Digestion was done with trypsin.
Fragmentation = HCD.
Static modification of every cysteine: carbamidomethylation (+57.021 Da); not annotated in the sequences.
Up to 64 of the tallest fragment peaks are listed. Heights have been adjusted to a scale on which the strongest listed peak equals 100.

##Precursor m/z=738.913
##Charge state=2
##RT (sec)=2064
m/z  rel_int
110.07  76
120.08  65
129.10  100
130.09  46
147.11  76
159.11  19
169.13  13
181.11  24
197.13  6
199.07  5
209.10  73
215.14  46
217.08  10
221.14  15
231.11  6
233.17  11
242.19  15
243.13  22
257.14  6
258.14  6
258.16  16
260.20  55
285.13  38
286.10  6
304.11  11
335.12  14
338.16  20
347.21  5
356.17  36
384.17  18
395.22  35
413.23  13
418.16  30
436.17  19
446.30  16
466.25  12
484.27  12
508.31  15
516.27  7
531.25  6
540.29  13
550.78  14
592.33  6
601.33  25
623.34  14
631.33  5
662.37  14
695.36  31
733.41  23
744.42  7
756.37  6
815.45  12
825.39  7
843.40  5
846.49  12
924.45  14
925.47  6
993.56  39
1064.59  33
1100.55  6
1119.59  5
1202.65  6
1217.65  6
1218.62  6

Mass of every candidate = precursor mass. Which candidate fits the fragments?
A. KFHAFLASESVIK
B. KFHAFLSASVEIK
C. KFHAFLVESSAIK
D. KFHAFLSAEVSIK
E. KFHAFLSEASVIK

Answer: A (KFHAFLASESVIK).

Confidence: 99%
Assigned peaks: y1 147.11; y2 260.20; y4 446.30; y6 662.37; y7 733.41; y8 846.49; y9 993.56; y10 1064.59; y11(2+) 601.33; b3 413.23; b4 484.27; b5 631.33; b6 744.42; b7 815.45; b9(2+) 516.27; b11 1217.65; y1-H2O 129.10; y1-NH3 130.09; y2-H2O 242.19; y11-H2O(2+) 592.33; b2-H2O 258.16; b3-H2O 395.22; b4-H2O 466.25; b10-H2O 1100.55; b10-H2O(2+) 550.78; internal HA-CO 181.11; internal SE-H2O 199.07; internal HA 209.10; internal SE 217.08; internal FH-CO 257.14; internal FH 285.13; internal SES-H2O 286.10; internal SES 304.11; internal FHA 356.17; immonium H 110.07; immonium F 120.08